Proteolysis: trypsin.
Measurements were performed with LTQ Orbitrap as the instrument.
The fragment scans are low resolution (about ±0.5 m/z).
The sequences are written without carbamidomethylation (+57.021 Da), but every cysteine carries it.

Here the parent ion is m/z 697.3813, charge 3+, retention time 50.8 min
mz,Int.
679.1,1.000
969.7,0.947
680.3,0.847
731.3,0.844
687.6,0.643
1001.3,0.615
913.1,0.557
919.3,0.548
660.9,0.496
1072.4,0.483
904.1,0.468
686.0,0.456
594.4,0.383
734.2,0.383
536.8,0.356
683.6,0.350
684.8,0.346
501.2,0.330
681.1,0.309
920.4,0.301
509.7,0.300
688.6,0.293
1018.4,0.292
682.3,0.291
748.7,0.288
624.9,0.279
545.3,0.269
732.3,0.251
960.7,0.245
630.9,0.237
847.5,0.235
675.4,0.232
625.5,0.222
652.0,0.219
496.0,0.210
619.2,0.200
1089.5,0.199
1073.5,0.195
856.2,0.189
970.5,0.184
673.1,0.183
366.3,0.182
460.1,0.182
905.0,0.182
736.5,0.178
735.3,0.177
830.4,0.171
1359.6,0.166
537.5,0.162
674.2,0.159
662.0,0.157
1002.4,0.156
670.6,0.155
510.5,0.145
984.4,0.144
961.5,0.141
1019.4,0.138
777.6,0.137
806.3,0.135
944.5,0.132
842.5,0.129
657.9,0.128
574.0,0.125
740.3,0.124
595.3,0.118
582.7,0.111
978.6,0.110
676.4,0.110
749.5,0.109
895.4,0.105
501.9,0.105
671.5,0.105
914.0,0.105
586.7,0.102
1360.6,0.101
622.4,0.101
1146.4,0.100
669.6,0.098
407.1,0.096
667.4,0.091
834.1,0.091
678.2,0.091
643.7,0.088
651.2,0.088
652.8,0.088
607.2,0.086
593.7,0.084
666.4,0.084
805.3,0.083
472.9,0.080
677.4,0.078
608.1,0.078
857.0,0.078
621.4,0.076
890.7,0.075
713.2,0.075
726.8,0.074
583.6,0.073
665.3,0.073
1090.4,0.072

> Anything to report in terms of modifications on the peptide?
Yes (a heavy SILAC label on R3 and a heavy SILAC label on K20).

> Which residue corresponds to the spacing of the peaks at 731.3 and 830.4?
Here the gap is 99.1, a match for valine (V) with its residue mass of 99.1.

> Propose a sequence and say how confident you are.
IMR[Label:13C(6)]PDDANVAGNVHGGTILK[Label:13C(6)]
Match probability: 0.99

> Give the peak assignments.
594.4 → y6
731.3 → y7
366.3 → y7++
830.4 → y8
944.5 → y9
501.2 → y10++
1072.4 → y11
536.8 → y11++
586.7 → y12++
679.1 → y14++
736.5 → y15++
842.5 → y17++
407.1 → b3
619.2 → b5
734.2 → b6
805.3 → b7
919.3 → b8
460.1 → b8++
1018.4 → b9
509.7 → b9++
1089.5 → b10
545.3 → b10++
1146.4 → b11
630.9 → b12++
1359.6 → b13
748.7 → b14++
806.3 → b16++
856.2 → b17++
913.1 → b18++
969.7 → b19++
713.2 → y7-H2O
847.5 → b17-H2O++
1001.3 → y10 or b9-NH3
595.3 → y6 13C
732.3 → y7 13C
735.3 → b6 13C
920.4 → b8 13C
1019.4 → b9 13C
1073.5 → y11 13C
1090.4 → b10 13C
1360.6 → b13 13C